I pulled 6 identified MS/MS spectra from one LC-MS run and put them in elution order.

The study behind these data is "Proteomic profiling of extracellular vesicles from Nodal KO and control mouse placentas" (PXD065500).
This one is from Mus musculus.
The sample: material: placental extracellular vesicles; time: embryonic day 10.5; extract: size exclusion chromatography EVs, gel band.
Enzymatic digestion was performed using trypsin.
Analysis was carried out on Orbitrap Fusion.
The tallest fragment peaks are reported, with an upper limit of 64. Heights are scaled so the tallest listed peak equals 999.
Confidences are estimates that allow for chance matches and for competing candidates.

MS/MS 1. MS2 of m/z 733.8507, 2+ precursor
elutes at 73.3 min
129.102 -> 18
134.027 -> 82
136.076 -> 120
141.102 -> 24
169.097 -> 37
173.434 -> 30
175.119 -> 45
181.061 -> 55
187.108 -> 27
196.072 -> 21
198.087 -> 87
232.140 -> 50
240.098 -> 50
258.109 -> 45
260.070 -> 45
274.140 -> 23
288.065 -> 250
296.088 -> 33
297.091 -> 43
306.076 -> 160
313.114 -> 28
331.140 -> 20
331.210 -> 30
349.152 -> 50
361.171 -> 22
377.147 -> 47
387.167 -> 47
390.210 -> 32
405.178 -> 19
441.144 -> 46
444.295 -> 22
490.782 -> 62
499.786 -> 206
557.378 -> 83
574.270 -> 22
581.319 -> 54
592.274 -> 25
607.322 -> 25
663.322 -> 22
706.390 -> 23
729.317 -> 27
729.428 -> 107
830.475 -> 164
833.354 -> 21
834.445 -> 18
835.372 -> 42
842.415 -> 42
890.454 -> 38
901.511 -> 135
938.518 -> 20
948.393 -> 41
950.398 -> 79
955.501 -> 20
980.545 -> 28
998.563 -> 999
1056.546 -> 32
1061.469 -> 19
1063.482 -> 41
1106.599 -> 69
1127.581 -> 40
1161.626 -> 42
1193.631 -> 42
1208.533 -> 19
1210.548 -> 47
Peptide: GSC[+58.0055]YPATGDLLVGR [probable, 90%]
Peaks accounted for: 998.563: y10 | 288.065: b3-H2O | 499.786: y10^2 | 830.475: y8 | 306.076: b3 | 901.511: y9 | 136.076: immonium Y | 729.428: y7 | 557.378: y5 | 490.782: y10-H2O^2 | 581.319: y11^2 | 232.140: y2 | 175.119: y1 | 1161.626: y11 | 169.097: internal-PA | 331.210: y3 | 980.545: y10-H2O | 141.102: internal-PA-CO | 444.295: y4

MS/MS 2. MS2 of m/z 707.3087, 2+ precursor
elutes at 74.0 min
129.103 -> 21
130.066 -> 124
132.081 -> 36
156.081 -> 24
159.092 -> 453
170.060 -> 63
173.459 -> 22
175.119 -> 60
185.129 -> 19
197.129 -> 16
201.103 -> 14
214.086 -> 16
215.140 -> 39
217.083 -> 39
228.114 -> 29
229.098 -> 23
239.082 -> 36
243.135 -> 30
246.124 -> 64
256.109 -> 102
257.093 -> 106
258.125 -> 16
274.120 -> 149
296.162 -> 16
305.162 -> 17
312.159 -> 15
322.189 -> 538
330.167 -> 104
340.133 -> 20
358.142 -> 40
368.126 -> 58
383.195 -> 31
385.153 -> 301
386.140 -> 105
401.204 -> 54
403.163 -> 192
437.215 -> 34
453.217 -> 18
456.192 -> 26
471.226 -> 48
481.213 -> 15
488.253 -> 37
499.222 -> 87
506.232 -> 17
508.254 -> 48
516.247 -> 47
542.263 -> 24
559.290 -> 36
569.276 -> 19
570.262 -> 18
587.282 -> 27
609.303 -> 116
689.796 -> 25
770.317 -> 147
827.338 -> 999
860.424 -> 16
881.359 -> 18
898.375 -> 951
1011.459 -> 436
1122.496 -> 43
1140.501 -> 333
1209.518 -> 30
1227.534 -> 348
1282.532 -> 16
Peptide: WSELAGC[+58.0055]TADFR [probable, 90%]
Peaks accounted for: 827.338: y7 | 898.375: y8 | 322.189: y2 | 159.092: immonium W | 1011.459: y9 | 1227.534: y11 | 1140.501: y10 | 385.153: b3-H2O | 403.163: b3 | 274.120: b2 | 770.317: y6 | 609.303: y5 | 330.167: internal-SEL | 256.109: b2-H2O | 246.124: a2 | 175.119: y1 | 401.204: internal-SELA | 508.254: y4 | 516.247: b4 | 1122.496: y10-H2O | 217.083: internal-SE | 215.140: internal-EL-CO | 488.253: a4 | 559.290: a5 | 437.215: y3 | 243.135: internal-EL | 1209.518: y11-H2O | 587.282: b5 | 185.129: internal-LA | 569.276: b5-H2O | 305.162: y2-NH3 | 506.232: y9^2 | 312.159: internal-SEL-H2O

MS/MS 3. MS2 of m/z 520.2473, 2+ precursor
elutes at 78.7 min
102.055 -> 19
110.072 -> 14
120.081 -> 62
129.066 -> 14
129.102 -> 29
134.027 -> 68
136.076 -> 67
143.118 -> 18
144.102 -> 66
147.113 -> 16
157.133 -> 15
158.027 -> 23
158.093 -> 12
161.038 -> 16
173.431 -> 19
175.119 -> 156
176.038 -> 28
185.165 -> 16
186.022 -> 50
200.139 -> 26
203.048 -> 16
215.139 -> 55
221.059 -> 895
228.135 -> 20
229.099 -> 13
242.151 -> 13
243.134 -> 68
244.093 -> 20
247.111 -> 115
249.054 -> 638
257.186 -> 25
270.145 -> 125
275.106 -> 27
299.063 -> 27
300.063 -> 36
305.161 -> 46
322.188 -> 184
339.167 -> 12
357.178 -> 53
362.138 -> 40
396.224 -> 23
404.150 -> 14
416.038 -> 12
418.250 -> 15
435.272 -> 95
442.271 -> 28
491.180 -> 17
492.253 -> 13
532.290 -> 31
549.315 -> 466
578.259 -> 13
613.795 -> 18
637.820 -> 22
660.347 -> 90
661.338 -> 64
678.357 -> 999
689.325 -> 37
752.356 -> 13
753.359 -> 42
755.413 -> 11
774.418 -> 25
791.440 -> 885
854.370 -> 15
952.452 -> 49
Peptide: SC[+58.0055]IENIFR [probable, 90%]
Peaks accounted for: 678.357: y5 | 221.059: a2 | 791.440: y6 | 249.054: b2 | 549.315: y4 | 322.188: y2 | 175.119: y1 | 247.111: internal-C[+58.0055]I-CO | 435.272: y3 | 660.347: y5-H2O | 243.134: internal-IE | 120.081: immonium F | 215.139: internal-IE-CO | 357.178: internal-IEN | 952.452: y7 | 305.161: y2-NH3 | 362.138: b3 | 532.290: y4-NH3 | 275.106: internal-C[+58.0055]I | 200.139: internal-NI-CO | 774.418: y6-NH3 | 396.224: y6^2 | 244.093: internal-EN | 228.135: internal-NI | 102.055: immonium E | 491.180: b4 | 418.250: y3-NH3 | 404.150: internal-C[+58.0055]IE | 339.167: internal-IEN-H2O | 158.093: y1-NH3

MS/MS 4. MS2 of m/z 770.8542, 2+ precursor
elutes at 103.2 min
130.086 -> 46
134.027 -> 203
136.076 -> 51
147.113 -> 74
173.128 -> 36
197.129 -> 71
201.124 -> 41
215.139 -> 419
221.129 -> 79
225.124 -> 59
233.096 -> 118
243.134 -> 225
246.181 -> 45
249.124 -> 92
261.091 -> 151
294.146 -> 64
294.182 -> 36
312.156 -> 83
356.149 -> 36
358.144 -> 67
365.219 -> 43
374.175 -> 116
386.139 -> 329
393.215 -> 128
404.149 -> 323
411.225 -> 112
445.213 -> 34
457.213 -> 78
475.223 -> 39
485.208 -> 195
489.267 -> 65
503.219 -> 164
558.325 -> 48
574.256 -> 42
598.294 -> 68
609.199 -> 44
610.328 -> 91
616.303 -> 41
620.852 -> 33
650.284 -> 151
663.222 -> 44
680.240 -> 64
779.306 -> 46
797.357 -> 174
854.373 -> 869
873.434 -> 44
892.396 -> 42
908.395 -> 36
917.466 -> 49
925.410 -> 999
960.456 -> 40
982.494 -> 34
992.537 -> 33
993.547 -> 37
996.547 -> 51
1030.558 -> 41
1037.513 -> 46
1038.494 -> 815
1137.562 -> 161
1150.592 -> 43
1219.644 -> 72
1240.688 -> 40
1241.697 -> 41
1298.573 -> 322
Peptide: EIC[+58.0055]VLAGFC[+58.0055]NEVK [probable, 90%]
Peaks accounted for: 925.410: y8 | 854.373: y7 | 1038.494: y9 | 215.139: a2 | 386.139: b3-H2O | 404.149: b3 | 1298.573: y11 | 243.134: b2 | 485.208: b4-H2O | 797.357: y6 | 503.219: b4 | 1137.562: y10 | 650.284: y5 | 261.091: internal-C[+58.0055]V | 233.096: internal-C[+58.0055]V-CO | 374.175: internal-IC[+58.0055]V | 147.113: y1 | 598.294: b5-H2O | 489.267: y4 | 225.124: b2-H2O | 130.086: y1-NH3 | 246.181: y2 | 616.303: b5 | 475.223: a4 | 445.213: internal-C[+58.0055]VLA

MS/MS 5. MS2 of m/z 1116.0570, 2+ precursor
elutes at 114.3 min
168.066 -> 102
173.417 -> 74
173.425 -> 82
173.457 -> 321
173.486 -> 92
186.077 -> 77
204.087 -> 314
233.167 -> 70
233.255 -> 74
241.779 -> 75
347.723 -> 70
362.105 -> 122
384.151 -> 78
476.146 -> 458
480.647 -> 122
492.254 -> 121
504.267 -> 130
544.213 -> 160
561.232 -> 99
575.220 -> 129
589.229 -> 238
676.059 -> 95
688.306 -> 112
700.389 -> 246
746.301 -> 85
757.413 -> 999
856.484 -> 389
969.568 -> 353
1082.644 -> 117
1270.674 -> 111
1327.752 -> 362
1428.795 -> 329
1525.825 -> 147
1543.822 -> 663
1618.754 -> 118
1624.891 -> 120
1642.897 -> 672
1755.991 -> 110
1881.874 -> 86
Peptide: GGC[+58.0055]EAIVDTGTSLLVGPVEEVK [probable, 90%]
Peaks accounted for: 757.413: y7 | 1642.897: y16 | 1543.822: y15 | 476.146: b5 | 856.484: y8 | 1327.752: y13 | 969.568: y9 | 1428.795: y14 | 700.389: y6 | 589.229: b6 | 1525.825: y15-H2O | 504.267: y4 | 362.105: internal-C[+58.0055]EA | 1624.891: y16-H2O | 1082.644: y10 | 688.306: b7 | 1755.991: y17 | 561.232: a6

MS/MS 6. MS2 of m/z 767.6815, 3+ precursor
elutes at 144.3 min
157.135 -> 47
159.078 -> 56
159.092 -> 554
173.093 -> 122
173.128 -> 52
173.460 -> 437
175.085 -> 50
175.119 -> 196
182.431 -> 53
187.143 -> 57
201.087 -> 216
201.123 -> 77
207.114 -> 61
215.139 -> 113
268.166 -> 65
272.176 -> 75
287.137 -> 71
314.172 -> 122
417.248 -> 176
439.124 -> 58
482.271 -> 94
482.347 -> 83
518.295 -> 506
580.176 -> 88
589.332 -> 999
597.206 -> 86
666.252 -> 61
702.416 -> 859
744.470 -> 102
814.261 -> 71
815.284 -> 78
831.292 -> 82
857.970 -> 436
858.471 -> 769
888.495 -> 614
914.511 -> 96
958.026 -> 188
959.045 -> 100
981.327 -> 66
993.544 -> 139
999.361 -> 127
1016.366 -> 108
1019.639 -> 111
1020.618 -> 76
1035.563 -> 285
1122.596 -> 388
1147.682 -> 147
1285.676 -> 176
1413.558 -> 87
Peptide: GTC[+58.0055]NYYANAYSFWLATIER [probable, 90%]
Peaks accounted for: 589.332: y5 | 702.416: y6 | 888.495: y7 | 159.092: immonium W | 518.295: y4 | 1122.596: y9 | 1035.563: y8 | 175.119: y1 | 417.248: y3 | 1285.676: y10 | 999.361: b9-NH3 | 173.093: internal-AT | 215.139: internal-TI | 1016.366: b9 | 580.176: b5-NH3 | 1413.558: b12 | 597.206: b5 | 831.292: b7 | 814.261: b7-NH3 | 287.137: y2-NH3 | 439.124: internal-C[+58.0055]NY | 187.143: internal-TI-CO | 159.078: b2